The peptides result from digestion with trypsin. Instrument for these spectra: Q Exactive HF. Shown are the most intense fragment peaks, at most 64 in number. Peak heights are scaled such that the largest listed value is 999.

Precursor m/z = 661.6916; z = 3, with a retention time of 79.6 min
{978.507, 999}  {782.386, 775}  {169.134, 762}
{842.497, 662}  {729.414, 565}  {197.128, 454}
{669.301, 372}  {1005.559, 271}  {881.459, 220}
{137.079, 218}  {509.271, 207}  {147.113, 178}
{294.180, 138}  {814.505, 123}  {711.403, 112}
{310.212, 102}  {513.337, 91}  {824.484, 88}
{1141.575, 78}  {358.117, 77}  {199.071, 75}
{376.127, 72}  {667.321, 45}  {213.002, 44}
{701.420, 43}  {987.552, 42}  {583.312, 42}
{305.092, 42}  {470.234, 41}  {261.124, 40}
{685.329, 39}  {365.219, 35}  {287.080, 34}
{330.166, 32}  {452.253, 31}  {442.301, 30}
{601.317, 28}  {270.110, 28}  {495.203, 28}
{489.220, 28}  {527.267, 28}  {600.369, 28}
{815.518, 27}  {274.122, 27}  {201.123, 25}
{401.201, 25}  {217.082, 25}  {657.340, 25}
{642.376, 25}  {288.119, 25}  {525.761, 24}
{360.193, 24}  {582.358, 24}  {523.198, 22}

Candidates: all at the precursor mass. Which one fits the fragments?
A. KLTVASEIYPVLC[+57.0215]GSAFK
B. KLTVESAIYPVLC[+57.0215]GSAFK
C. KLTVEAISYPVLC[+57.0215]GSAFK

It is A, KLTVASEIYPVLC[+57.0215]GSAFK. In terms of matched b and y ions, the counts are 16 for A, 14 for B and 14 for C.

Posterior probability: 99%
Ion assignments: 978.507 y9 | 782.386 y7 | 169.134 internal-PV-CO | 842.497 b8 | 729.414 b7 | 197.128 internal-PV | 669.301 y6 | 1005.559 b9 | 881.459 y8 | 509.271 y5 | 147.113 y1 | 294.180 y2 | 814.505 a8 | 711.403 b7-H2O | 310.212 internal-PVL | 513.337 b5 | 824.484 b8-H2O | 1141.575 y10 | 199.071 internal-SE-H2O | 376.127 internal-C[+57.0215]GSA | 701.420 a7 | 987.552 b9-H2O | 305.092 internal-C[+57.0215]GS | 261.124 internal-YP | 365.219 y3 | 287.080 internal-C[+57.0215]GS-H2O | 330.166 internal-SEI | 452.253 y4 | 442.301 b4 | 270.110 internal-ASE-H2O | 527.267 internal-PVLC[+57.0215]G | 600.369 b6 | 274.122 internal-LC[+57.0215] | 201.123 internal-TV | 401.201 internal-ASEI | 217.082 internal-SE | 288.119 internal-ASE | 360.193 internal-YPV | 582.358 b6-H2O